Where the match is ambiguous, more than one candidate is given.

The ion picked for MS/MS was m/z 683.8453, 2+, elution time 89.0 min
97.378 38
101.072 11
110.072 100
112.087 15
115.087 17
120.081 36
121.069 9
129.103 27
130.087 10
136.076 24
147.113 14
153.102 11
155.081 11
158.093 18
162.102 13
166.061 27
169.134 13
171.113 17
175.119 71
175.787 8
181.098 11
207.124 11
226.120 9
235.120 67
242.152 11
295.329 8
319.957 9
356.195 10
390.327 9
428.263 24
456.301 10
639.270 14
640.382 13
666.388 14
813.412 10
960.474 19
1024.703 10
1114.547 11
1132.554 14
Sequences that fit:
#1 PHTAFTATTTYR - 0.75
#2 other - 0.25
Peak assignments: imm. H at 110.07 | imm. R-17 at 112.09 | imm. F at 120.08 | imm. Y at 136.08 | y1-17 at 158.09 | y1 at 175.12 | a2 at 207.12 | b2 at 235.12 | y7 at 813.41 | y8 at 960.47 | y10-18 at 1114.55 | y10 at 1132.55

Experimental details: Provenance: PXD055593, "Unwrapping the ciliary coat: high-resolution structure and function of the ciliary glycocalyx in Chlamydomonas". The sample analysed here came from Chlamydomonas reinhardtii. Conditions of this sample: strain: M32; genotype: wild type; material: isolated cilia. The proteins had been digested by trypsin. The mass spectrometer used was Q Exactive HF, with HCD as the fragmentation method.